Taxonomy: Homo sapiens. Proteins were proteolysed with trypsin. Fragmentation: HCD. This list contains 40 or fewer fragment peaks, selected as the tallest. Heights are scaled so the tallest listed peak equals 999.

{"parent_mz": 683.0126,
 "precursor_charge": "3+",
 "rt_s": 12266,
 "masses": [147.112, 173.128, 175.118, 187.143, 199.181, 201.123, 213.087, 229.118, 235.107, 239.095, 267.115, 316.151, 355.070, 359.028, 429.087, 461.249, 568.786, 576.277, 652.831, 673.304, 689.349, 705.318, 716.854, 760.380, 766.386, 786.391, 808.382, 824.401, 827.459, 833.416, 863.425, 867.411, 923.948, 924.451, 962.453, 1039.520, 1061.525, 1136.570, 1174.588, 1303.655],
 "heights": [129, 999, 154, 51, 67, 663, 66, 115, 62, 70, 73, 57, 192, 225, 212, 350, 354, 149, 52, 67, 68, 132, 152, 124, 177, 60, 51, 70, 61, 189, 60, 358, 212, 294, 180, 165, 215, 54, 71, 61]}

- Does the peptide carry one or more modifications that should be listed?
  Yes, modified as follows: deamidation on N14.

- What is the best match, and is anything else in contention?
  * SLLSDVEELVEKEN[+0.9840]QASR [very likely]

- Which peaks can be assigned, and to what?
  173.128 a2+ | 175.118 y1+ | 201.123 b2+ | 229.118 int. VE | 316.151 int. LSD | 461.249 y4+ | 576.277 y5+ | 705.318 y6+ | 716.854 y12++ | 766.386 y13++ | 833.416 y7+ | 867.411 y15++ | 923.948 y16++ | 924.451 y16++ M+1 | 962.453 y8+ | 1061.525 y9+ | 1174.588 y10+ | 1303.655 y11+

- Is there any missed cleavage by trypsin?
  1: after K12.

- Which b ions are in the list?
  b2.

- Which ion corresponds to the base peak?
  Ion a2+ is the peak at m/z 173.128: the first 2 residues (SL), charge 1+, minus CO.